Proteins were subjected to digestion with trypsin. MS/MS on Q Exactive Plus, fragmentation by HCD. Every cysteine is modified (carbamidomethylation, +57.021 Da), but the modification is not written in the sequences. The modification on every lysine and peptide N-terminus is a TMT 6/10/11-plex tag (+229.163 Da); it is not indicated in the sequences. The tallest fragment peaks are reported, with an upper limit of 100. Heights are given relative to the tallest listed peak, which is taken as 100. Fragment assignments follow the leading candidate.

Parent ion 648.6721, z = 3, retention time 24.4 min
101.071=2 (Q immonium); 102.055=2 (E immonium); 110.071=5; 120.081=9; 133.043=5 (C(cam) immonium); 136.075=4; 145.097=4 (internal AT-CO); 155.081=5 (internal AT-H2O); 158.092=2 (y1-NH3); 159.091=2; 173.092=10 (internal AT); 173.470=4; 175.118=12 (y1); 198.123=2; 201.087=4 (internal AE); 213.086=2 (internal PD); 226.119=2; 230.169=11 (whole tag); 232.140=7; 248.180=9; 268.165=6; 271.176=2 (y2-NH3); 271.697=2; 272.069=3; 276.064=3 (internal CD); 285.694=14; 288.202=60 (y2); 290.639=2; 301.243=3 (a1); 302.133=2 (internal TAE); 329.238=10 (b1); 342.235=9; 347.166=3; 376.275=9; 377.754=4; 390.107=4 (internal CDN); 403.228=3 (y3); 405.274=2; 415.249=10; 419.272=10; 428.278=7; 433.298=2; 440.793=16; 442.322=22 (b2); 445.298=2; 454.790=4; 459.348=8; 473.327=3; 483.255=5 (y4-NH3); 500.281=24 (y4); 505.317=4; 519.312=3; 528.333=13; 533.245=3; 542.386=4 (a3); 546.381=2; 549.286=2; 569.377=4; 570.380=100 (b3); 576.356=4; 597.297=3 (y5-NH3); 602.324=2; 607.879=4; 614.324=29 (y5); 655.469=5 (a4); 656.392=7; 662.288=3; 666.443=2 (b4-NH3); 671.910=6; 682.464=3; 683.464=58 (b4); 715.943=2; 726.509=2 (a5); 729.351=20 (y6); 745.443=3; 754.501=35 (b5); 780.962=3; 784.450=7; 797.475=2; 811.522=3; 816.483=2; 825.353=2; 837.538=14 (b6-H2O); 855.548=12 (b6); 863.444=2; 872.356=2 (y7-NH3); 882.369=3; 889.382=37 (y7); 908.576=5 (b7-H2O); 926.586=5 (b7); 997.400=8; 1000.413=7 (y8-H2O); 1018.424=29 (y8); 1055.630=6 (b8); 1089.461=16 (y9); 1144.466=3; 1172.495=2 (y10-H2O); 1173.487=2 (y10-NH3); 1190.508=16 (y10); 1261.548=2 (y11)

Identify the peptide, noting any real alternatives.
VLQLATAECDNPDIR
Match confidence: 0.99
Other candidates: none found

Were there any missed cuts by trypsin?
No missed sites.

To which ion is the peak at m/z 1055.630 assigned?
At m/z 1055.630 the ion is b8, which denotes the first 8 residues (VLQLATAE), charge 1+.